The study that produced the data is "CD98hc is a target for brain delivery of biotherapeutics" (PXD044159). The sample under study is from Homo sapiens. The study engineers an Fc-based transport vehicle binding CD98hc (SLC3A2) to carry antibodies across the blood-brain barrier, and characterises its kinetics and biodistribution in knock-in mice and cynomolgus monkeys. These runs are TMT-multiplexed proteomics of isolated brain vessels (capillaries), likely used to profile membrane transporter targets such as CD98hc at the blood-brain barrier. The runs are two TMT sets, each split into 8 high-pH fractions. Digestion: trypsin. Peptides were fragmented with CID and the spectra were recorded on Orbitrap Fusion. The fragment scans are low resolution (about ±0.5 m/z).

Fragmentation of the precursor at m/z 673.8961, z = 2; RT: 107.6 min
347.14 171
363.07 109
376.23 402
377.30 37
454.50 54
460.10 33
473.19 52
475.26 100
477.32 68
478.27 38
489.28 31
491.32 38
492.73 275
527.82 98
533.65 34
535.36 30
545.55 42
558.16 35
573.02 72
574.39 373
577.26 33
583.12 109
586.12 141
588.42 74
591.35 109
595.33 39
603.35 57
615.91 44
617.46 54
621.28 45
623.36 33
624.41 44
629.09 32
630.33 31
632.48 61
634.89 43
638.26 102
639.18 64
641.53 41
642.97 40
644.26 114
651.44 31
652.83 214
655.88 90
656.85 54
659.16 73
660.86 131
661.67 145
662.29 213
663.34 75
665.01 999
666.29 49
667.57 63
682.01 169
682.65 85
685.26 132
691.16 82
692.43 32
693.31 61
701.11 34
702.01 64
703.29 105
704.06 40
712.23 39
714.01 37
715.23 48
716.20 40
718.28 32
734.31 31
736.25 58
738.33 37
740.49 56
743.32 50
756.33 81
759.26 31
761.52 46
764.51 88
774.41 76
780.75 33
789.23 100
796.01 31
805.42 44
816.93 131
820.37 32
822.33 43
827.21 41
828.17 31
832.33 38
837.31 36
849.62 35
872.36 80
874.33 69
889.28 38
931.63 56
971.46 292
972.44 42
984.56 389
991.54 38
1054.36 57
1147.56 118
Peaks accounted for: 665.01: parent-H2O++ | 376.23: y1 | 984.56: y7 | 574.39: y8++ | 971.46: b9 | 492.73: y7++ | 1147.56: y8 | 644.26: b6 | 363.07: b3 | 703.29: y4 | 638.26: y9++ | 475.26: y2 | 872.36: b8 | 774.41: y5 | 588.42: y3 | 972.44: b9 13C | 377.30: y1 13C | 460.10: b4 | 759.26: b7
Proposed peptide: AQYPIADLVK(tmt)
Probability correct: 99%
Other possibilities: none found
Modifications: a TMT 6/10/11-plex tag on K10
Chemical formula: C60[13C]4H104N13[15N]O17
Mass error: -2.4 ppm
Intensity explained: 42%
Cleavages seen: 9 of 9
Protein match: NAD(P) transhydrogenase, mitochondrial (NNT, Q13423)
Organism: Homo sapiens
Order taken from the database: none